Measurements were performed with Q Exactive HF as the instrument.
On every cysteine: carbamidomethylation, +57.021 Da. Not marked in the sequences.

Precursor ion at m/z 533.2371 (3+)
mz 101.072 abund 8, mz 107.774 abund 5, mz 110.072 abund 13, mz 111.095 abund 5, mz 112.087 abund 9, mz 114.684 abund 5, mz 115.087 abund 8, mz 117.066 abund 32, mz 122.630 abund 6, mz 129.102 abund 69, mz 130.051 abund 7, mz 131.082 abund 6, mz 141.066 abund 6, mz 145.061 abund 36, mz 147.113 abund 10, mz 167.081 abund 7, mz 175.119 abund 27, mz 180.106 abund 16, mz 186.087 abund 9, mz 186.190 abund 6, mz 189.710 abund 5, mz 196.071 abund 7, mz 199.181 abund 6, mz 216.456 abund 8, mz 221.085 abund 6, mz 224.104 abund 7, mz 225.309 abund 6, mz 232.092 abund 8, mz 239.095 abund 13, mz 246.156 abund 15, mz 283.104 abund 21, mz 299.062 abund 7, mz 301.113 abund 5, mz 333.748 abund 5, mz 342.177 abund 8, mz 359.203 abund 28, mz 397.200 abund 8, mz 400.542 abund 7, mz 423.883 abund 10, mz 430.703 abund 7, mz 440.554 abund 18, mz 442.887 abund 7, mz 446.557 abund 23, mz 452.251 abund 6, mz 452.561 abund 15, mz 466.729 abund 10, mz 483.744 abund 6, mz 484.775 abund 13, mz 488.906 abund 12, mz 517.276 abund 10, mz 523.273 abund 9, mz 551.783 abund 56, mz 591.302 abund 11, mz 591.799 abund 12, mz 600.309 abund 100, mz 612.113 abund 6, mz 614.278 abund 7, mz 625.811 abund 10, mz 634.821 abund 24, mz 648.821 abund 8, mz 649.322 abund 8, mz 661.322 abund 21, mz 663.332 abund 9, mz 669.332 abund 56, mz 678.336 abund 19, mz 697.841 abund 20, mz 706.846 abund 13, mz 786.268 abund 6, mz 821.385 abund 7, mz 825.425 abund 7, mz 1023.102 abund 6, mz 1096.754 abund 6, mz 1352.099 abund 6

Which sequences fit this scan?
SGSS(ph)PGLRDGSGTPSR (almost certain)

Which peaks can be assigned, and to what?
112.09 = imm R-NH3; 117.07 = a2+; 145.06 = b2+; 175.12 = y1+; 180.11 = y3++; 232.09 = b3+; 301.11 = b4-H3PO4+; 342.18 = y3-NH3+; 359.20 = y3+; 466.73 = y9++; 517.28 = y5+; 523.27 = y10++; 551.78 = y11++; 591.30 = y12-H2O++; 591.80 = y12-NH3++; 600.31 = y12++; 634.82 = y13-H3PO4++; 661.32 = y7+; 678.34 = y14-H3PO4++; 706.85 = y15-H3PO4++

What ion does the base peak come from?
You are looking at y12++ at m/z 600.309, which corresponds to the last 12 residues (PGLRDGSGTPSR), charge 2+.

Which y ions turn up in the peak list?
y1, y3, y5, y7, y9, y10, y11 and y12.

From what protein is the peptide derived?
Serine/arginine repetitive matrix protein 2 (SRRM2, Q9UQ35), residues 1441 to 1456.